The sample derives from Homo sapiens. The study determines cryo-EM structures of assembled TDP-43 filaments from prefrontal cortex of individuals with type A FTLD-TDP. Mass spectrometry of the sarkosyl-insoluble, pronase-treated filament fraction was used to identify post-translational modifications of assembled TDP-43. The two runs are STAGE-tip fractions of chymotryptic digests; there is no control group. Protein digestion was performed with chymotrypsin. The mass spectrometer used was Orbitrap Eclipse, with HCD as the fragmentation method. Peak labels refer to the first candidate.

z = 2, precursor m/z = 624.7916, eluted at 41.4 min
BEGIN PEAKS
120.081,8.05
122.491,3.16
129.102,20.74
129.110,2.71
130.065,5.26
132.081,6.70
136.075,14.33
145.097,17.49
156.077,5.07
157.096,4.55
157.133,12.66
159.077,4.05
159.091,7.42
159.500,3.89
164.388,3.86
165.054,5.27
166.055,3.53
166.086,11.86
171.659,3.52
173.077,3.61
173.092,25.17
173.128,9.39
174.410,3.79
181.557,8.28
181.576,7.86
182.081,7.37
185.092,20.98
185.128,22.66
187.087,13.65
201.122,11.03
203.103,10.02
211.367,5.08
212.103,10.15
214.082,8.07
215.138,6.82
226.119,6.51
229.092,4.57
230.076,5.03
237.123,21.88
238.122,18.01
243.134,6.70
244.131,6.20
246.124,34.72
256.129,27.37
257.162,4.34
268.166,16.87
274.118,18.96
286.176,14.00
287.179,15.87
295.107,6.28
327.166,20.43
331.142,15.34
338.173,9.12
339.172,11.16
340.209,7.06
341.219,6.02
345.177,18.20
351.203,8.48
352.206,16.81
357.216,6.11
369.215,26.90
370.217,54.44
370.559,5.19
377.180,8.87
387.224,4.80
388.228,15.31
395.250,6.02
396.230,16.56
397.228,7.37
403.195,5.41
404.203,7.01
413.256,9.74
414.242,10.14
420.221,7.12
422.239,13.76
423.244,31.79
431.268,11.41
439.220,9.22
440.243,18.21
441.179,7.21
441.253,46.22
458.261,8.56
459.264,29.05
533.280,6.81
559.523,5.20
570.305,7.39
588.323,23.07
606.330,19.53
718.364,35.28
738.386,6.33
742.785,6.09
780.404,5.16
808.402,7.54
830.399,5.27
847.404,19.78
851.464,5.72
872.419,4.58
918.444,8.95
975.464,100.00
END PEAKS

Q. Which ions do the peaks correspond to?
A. {"975.464": "y10", "718.364": "y7", "246.124": "a2", "847.404": "y8", "274.118": "b2", "331.142": "b3", "918.444": "y9", "377.180": "y4", "120.081": "immonium F", "159.091": "immonium W", "533.280": "y5"}

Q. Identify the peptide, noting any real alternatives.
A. SWGAEGQRPGFG (very strong)

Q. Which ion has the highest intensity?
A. Assignment for m/z 975.464: y10, i.e. the last 10 residues (GAEGQRPGFG), charge 1+.